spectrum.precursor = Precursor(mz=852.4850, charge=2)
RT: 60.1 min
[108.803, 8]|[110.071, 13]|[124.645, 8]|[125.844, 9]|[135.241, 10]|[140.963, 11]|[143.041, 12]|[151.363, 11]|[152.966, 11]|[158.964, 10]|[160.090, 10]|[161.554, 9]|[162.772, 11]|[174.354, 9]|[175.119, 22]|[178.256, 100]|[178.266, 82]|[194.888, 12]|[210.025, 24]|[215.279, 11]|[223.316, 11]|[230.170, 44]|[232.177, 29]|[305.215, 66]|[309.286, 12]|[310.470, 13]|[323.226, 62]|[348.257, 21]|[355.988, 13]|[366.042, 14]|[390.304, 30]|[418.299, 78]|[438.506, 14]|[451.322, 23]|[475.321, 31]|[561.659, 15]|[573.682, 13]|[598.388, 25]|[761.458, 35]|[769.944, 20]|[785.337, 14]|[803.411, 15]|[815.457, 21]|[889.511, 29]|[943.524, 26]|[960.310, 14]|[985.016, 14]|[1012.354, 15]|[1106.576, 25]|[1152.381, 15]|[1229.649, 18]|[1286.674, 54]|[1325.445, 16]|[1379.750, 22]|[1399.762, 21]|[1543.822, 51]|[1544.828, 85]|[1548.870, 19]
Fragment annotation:
305.215 → tag ion
390.304 → a1
418.299 → b1
475.321 → b2
598.388 → y2
761.458 → y3
769.944 → b8++
815.457 → b5
889.511 → y4
943.524 → b6
1106.576 → b7
1229.649 → y7
1286.674 → y8
Ranking:
  [+304.2071]-LGPNEQYK[+304.2071]F | high
Mods: a TMTpro tag on the N-terminus and a TMTpro tag on K8; Precursor mass error: +0.9 ppm; Backbone bonds with an ion: 6 of 8; Protein: Cytochrome c oxidase subunit NDUFA4 (Ndufa4, Q62425); Location: 57-65; Organism: Mus musculus; Peptide ends: one end was not made by the enzyme

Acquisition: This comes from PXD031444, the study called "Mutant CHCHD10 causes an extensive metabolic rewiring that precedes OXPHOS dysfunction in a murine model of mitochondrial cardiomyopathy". The sample material stems from Mus musculus. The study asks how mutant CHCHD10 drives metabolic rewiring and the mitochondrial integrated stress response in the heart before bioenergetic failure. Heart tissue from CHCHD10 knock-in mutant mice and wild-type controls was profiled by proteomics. Experimental condition: material: heart. Cleavage enzyme: trypsin. Spectra were recorded on Orbitrap Fusion Lumos using HCD fragmentation.